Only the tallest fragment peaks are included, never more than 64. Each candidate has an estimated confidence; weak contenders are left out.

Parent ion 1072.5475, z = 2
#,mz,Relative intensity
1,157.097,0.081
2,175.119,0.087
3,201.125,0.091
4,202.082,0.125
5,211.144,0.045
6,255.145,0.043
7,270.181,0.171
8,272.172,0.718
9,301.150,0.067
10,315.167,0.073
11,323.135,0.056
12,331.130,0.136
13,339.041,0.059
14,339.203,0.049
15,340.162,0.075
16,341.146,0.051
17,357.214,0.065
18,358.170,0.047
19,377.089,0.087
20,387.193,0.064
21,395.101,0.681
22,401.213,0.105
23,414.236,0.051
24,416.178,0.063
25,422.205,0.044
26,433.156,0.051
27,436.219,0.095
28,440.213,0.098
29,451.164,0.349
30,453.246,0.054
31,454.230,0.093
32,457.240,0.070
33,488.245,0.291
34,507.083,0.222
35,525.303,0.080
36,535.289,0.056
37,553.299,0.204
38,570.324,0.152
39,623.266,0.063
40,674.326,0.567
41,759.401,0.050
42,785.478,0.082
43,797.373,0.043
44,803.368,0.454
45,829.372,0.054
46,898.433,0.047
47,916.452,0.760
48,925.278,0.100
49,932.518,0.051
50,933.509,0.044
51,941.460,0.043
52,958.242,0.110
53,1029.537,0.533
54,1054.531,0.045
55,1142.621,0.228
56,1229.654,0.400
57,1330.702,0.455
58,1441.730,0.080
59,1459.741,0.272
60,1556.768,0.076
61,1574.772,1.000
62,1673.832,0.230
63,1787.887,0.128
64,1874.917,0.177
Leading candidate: GVISNVN(deam)ETSLILEWSEPR
Match probability: 0.99
Mods: deamidation on N7; Chemical formula: C94H150N24O33; Share of listed intensity explained: 73%; Cleavages seen: 17 of 18; Measured neutral mass: 2143.080 Da
Matched peaks: 157.097 b2; 175.119 y1; 201.125 internal-IS; 202.082 internal-SN; 255.145 y2-NH3; 270.181 b3; 272.172 y2; 301.150 internal-SNV; 315.167 internal-ISN; 339.203 b4-H2O; 357.214 b4; 401.213 y3; 414.236 internal-VISN; 416.178 internal-SNVN(deam); 433.156 internal-N(deam)ETS; 453.246 b5-H2O; 454.230 b5-NH3; 488.245 y4; 553.299 b6-NH3; 570.324 b6; 674.326 y5; 797.373 b8-NH3; 803.368 y6; 916.452 y7; 1029.537 y8; 1142.621 y9; 1229.654 y10; 1330.702 y11; 1441.730 y12-H2O; 1459.741 y12; 1556.768 y13-H2O; 1574.772 y13; 1673.832 y14; 1787.887 y15; 1874.917 y16

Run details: The origin of the sample is Cricetulus griseus. Conditions of this sample: strain: CHO cells; material: cells; extract: cell surface capture N-glycopeptides (biotin hydrazide, streptavidin, PNGaseF release). Protease for the digest: trypsin. Instrument of acquisition: Q Exactive HF-X.